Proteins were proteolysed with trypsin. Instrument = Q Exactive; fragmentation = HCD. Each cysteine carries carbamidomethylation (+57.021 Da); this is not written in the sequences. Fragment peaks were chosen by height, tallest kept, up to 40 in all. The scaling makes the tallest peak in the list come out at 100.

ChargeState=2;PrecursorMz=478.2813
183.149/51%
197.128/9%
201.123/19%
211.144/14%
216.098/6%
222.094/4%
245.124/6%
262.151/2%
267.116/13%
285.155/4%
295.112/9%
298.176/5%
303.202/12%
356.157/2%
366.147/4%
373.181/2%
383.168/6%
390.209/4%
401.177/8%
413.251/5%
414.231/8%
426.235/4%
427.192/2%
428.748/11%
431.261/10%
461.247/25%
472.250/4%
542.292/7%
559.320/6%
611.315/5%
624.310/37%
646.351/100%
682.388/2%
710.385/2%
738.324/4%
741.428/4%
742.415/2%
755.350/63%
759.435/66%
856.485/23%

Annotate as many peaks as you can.
303.202: y3
431.261: y4
559.320: y5
646.351: y6
759.435: y7
856.485: y8
428.748: y8^2
197.128: b2
710.385: b7
413.251: y4-18
414.231: y4-17
542.292: y5-17
741.428: y7-18
742.415: y7-17
682.388: a7
183.149: int(PL-28)
201.123: int(LS)
211.144: int(PL)
216.098: int(SQ)
285.155: int(QGV)
298.176: int(PLS)
401.177: int(SQQG)
426.235: int(PLSQ)
611.315: int(PLSQQG)

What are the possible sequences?
1. VPLSQQGVK, probability 99%